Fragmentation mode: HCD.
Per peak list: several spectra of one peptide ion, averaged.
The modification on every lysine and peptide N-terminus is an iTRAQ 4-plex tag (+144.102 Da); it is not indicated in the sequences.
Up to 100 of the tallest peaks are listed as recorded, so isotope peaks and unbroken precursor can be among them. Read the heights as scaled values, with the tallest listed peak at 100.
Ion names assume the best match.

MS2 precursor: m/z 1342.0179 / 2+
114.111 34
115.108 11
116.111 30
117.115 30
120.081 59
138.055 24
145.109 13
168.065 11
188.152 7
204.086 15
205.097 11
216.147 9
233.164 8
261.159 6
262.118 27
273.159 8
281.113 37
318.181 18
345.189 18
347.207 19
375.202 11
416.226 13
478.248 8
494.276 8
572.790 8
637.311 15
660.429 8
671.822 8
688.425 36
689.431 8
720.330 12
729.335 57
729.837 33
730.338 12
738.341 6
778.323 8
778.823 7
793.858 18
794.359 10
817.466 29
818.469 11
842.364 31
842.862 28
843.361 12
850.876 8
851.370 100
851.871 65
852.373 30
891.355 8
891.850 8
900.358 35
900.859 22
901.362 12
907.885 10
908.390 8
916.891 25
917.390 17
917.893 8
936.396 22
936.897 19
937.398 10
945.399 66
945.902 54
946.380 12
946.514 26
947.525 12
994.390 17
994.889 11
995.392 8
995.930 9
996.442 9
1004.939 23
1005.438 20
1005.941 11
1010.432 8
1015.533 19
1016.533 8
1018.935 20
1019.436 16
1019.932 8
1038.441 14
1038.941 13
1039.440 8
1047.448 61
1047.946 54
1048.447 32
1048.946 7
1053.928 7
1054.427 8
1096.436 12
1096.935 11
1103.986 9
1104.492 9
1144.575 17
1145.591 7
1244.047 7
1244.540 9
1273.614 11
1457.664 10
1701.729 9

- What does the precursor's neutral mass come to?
  Multiplying (m/z − 1.00728) by 2 gives a neutral mass of 2682.021 Da.

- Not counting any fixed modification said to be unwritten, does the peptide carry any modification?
  Yes - phosphorylation on S7 and phosphorylation on S10.

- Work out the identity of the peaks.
  281.113 → y2 +FD
216.147 → b1 +A
345.189 → b2 +E
416.226 → b3 +A
688.425 → b4 +K
817.466 → b5 +E
946.514 → b6 +E
1015.533 → b7-H3PO4
1144.575 → b8-H3PO4
1273.614 → b9-H3PO4
778.323 → b11-H3PO4^2
900.358 → b13-H3PO4^2
994.390 → b15-H3PO4^2
1096.436 → b17-H3PO4^2
188.152 → a1
660.429 → a4
262.118 → int(GFG)
318.181 → int(FGL)
375.202 → int(GFGL)
120.081 → immonium F
145.109 → cleaved tag
114.111 → reporter ion
115.108 → reporter ion
116.111 → reporter ion
117.115 → reporter ion
689.431 → b4 iso1
778.823 → b11-H3PO4^2 iso1
818.469 → b5 iso1
900.859 → b13-H3PO4^2 iso1
901.362 → b13-H3PO4^2 iso2
947.525 → b6 iso1
994.889 → b15-H3PO4^2 iso1
995.392 → b15-H3PO4^2 iso2
1016.533 → b7-H3PO4 iso1
1096.935 → b17-H3PO4^2 iso1
1145.591 → b8-H3PO4 iso1

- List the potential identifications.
  AEAKEES(ph)EES(ph)DEDMGFGLFD
Certainty: 99%

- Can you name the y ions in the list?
  y2.

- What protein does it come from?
  Large ribosomal subunit protein uL10 (Rplp0, P14869), residues 298 to 317.